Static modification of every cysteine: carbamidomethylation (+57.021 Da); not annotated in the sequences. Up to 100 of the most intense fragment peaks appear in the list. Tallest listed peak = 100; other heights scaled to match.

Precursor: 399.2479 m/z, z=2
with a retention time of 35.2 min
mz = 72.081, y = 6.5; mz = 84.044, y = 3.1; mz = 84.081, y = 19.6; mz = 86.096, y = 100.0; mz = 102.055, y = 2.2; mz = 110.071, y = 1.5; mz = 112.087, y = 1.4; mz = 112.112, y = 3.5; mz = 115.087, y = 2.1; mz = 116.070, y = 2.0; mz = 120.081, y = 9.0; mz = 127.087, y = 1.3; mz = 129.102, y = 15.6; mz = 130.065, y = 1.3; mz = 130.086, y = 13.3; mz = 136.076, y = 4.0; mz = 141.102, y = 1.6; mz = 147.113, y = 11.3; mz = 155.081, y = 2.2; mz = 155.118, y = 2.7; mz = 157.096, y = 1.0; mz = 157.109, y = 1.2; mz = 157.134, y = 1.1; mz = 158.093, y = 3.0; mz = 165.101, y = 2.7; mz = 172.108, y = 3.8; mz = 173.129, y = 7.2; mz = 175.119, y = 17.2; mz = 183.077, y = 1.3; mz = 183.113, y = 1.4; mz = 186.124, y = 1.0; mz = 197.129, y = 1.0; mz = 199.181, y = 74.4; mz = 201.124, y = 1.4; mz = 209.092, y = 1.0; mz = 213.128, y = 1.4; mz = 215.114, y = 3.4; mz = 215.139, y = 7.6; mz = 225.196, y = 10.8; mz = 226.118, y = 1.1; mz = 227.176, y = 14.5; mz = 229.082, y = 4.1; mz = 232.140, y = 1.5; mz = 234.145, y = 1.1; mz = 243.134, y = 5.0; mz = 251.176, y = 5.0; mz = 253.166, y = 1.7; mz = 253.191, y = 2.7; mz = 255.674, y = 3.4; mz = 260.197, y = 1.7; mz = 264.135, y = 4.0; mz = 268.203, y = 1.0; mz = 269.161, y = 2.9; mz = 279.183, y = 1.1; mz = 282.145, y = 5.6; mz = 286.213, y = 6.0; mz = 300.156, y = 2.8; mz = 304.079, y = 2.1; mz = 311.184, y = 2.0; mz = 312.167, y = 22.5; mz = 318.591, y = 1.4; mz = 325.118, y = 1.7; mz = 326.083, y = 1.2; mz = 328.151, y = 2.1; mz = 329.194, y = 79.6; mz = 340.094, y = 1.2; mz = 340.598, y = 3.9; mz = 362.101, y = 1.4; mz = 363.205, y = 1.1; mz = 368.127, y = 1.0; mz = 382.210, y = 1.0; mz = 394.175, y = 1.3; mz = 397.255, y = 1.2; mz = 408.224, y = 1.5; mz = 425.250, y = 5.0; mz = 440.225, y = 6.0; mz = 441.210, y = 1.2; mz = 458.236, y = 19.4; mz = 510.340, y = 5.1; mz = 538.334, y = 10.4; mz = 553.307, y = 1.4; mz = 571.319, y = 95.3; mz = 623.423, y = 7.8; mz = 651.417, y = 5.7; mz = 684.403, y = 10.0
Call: LIIEPGR
Reliability: secure, 99%
Mods: none; Elemental formula: C36H64N10O10; Precursor error: +0.7 ppm; Intensity explained: 67%; Backbone bonds with an ion: 6 of 6; Protein match: diaminopimelate decarboxylase (KIW84_024451, A0A9D5BCC6); Protein positions: 341-347; Measured neutral mass: 796.481 Da
Marked peaks:
- immonium E-H2O, 84.044
- immonium L/I, 86.096
- immonium E, 102.055
- immonium R-NH3, 112.087
- int(PG-CO), 127.087
- int(PG), 155.081
- y_1-H2O+, 157.109
- y_1-NH3+, 158.093
- y_1+, 175.119
- a_2+, 199.181
- y_2-NH3+, 215.114
- int(IE-CO), 215.139
- b_2+, 227.176
- y_2+, 232.140
- int(IE), 243.134
- y_3-H2O+, 311.184
- y_3-NH3+, 312.167
- y_3+, 329.194
- y_4-H2O+, 440.225
- y_4-NH3+, 441.210
- y_4+, 458.236
- y_5-H2O+, 553.307
- y_5+, 571.319
- y_6+, 684.403

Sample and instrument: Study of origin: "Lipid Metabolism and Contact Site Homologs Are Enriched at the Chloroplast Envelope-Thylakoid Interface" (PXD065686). Organism of origin: Lathyrus oleraceus. Conditions of this sample: material: chloroplast membrane fraction; extract: sucrose gradient membrane fraction, in-gel tryptic digest. The proteins underwent trypsin digestion. Instrument of acquisition: Orbitrap Eclipse.